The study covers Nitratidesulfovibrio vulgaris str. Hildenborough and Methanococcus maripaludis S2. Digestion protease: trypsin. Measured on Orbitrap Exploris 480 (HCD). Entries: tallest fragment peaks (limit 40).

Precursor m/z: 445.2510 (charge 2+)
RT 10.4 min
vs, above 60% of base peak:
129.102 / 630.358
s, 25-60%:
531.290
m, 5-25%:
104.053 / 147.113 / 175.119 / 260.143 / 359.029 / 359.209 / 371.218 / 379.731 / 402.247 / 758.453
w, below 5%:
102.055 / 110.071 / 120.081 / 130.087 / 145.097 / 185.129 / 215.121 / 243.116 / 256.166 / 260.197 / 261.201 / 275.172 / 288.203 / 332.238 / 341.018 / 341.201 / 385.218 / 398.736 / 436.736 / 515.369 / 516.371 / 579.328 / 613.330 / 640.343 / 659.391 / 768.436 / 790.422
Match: MKVENIR
How sure: 99%
Also possible: none in contention
Modifications: none; Chemical formula: C37H68N12O11S; Theoretical neutral mass: 888.4851 Da; Precursor error: +2.6 ppm; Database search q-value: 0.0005; Species: Methanococcus maripaludis; Neutral mass: 888.487 Da
Annotation:
102.055	Imm-E
104.053	Imm-M
175.119	y1
243.116	b2-17
260.143	b2
288.203	y2
341.201	b3-18
359.209	b3
371.218	y6-17(2+)
379.731	y6(2+)
385.218	y3-17
402.247	y3
436.736	p-17(2+)
531.290	y4
613.330	y5-17
630.358	y5
758.453	y6